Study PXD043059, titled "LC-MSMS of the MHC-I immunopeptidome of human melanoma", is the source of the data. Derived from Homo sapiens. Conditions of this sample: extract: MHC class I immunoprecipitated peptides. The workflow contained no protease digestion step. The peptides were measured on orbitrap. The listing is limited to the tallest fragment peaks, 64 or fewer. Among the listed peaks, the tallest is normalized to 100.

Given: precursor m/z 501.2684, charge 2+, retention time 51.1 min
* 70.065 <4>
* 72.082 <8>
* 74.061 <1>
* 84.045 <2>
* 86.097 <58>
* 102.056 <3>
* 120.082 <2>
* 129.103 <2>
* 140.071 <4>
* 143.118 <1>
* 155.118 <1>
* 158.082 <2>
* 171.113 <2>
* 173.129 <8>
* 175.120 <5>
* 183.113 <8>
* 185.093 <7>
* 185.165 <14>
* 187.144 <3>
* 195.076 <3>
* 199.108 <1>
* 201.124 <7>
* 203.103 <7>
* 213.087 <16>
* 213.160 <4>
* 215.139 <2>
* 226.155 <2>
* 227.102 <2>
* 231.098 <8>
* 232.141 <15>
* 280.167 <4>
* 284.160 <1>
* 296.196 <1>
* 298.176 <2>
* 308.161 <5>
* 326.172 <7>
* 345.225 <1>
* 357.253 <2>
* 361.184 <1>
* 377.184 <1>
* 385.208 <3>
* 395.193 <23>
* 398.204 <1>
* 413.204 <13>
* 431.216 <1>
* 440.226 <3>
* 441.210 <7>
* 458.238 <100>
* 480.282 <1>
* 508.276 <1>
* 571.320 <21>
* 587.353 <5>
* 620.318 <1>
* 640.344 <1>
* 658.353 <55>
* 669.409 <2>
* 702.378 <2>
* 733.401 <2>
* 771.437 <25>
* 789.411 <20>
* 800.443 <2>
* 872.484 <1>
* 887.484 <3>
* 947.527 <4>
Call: ETLSLPEGR
Chance of being right: 99%
Molecular formula: C42H72N12O16; Share of listed intensity explained: 74%; Bonds covered: 8 of 8; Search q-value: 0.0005; Organism: Homo sapiens; Measured neutral mass: 1000.522 Da; Residues the ladder does not order: none
Explained peaks:
ion	m/z
y1	175.12
y2	232.14
y3	361.18
y4	458.24
y5	571.32
y6	658.35
y7	771.44
y8	872.48
b2	231.10
b4	431.22
y4-H2O	440.23
y4-NH3	441.21
y6-H2O	640.34
b2-H2O	213.09
b3-H2O	326.17
b4-H2O	413.20
a1	102.06
a2	203.10
internal-LS-CO	173.13
internal-LS-H2O	183.11
internal-TL-CO	187.14
internal-PE-CO	199.11
internal-LS	201.12
internal-TL	215.14
internal-PE	227.10
internal-SLP-H2O	280.17
internal-SLP	298.18
imm(P)	70.07
imm(T)	74.06
imm(E-H2O)	84.05
imm(L/I)	86.10